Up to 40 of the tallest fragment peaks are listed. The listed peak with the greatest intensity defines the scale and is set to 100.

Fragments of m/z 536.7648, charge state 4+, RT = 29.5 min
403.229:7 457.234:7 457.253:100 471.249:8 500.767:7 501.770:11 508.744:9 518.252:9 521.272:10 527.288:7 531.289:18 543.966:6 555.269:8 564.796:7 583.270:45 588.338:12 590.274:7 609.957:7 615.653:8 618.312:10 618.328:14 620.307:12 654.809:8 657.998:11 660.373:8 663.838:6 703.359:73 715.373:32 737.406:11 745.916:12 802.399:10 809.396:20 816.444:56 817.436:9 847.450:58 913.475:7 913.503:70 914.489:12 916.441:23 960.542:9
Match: DGETDHPIILHNSPSGAVER (0.90)
Molecular formula: C90H142N28O33
Explained intensity: 18%
Backbone bonds with an ion: 7 of 19
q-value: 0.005
Residues whose order the peaks leave open: D1-G2, E3-H11, G16-A17, V18-R20
Fragment annotation:
403.229 y3
457.234 y4-17
518.252 y10-18^2
531.289 y5
618.328 y6
657.998 y18^3
715.373 y7
802.399 y8
913.475 y17-17^2
916.441 y9

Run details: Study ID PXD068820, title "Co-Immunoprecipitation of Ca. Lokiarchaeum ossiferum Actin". Sample source (organism): Candidatus Lokiarchaeum ossiferum. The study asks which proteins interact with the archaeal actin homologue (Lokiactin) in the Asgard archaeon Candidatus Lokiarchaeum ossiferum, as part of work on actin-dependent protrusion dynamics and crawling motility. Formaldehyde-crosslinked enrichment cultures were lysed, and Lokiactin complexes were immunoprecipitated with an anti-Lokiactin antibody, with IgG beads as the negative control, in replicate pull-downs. Recorded for this sample: material: formaldehyde-crosslinked cell lysate; treatment: IgG beads (control); extract: immunoprecipitation, on-bead digest. Proteolytic enzyme: trypsin. Acquisition was done on timsTOF HT.